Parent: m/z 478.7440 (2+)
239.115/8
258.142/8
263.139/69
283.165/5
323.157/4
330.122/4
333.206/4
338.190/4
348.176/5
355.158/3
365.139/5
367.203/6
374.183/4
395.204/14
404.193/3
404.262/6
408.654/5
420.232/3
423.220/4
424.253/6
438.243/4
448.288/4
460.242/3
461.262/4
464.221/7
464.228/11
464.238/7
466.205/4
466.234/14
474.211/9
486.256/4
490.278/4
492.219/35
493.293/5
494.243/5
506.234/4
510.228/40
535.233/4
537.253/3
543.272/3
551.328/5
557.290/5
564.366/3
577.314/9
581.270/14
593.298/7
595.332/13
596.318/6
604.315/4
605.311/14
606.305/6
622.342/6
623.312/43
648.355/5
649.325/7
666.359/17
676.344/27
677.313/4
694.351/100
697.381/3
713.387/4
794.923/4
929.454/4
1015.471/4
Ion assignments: 239.12: b2 | 263.14: y2 | 395.20: b4 | 492.22: b5-18 | 510.23: b5 | 605.31: b6-18 | 623.31: b6 | 666.36: a7 | 676.34: b7-18 | 694.35: b7
Peptide candidates: {"HTGVDIAPF": "98%"}
Formula: C44H65N11O13
Error: -3.0 ppm
Matched intensity: 56%
Bonds covered: 5 of 8
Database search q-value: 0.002
From protein: Uncharacterized protein (CHGG_10130, Q2GPH4)
Species: Chaetomium globosum
Specificity: one end was not made by the enzyme
Order not shown by the fragments: H1-T2, G3-V4, P8-F9

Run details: Sample from Chaetomium globosum. Experimental condition: material: secretome; medium: Mandels medium with 10 g/L arabinoxylan; extract: streptavidin bead pull-down, tryptic digest. Enzymatic digestion was performed using trypsin. Instrument = timsTOF HT.